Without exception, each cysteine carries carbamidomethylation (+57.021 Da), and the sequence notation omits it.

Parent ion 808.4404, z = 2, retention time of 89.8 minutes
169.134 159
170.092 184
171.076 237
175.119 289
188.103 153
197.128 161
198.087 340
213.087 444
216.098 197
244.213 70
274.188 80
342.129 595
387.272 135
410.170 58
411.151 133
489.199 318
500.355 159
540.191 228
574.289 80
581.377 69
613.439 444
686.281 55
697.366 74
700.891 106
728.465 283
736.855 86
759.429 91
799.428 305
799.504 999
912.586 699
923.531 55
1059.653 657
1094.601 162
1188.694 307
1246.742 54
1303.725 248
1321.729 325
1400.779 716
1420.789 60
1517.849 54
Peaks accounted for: 175.119 (y1 +R), 274.188 (y2 +V), 387.272 (y3 +L), 500.355 (y4 +L), 613.439 (y5 +I), 728.465 (y6 +D), 799.504 (y7 +A), 912.586 (y8 +I), 1059.653 (y9 +F), 1188.694 (y10 +E), 1303.725 (y11 +D), 1400.779 (y12 +P), 700.891 (y12²⁺), 216.098 (b2 +QS), 198.087 (b2-H2O), 410.170 (b4-H2O), 411.151 (b4-NH3), 540.191 (b5-NH3), 686.281 (b6-H2O), 188.103 (a2), 799.428 (prec-H2O²⁺), 213.087 (internal PD), 342.129 (internal PDE), 489.199 (internal PDEF)
Assignment: QSPDEFIADILLVR
Confidence: high
Elemental formula: C73H118N18O23 | Cleavages seen: 12 of 13 | Taxon: Entamoeba histolytica | Measured neutral mass: 1614.866 Da | Order not fixed by the main ion series: Q1-S2

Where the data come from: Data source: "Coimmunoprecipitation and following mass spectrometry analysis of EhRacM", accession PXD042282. Taxon: Entamoeba histolytica HM-1:IMSS. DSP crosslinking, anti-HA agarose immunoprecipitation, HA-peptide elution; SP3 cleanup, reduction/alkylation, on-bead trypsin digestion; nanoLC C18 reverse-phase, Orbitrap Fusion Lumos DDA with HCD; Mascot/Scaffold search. Experimental condition: strain: HM-1:IMSS; material: trophozoites; genotype: HA-EhRacM overexpression; treatment: DSP crosslinking; medium: BIS medium; extract: anti-HA co-immunoprecipitation eluate. The digestion used trypsin. Instrument used: Orbitrap Fusion Lumos.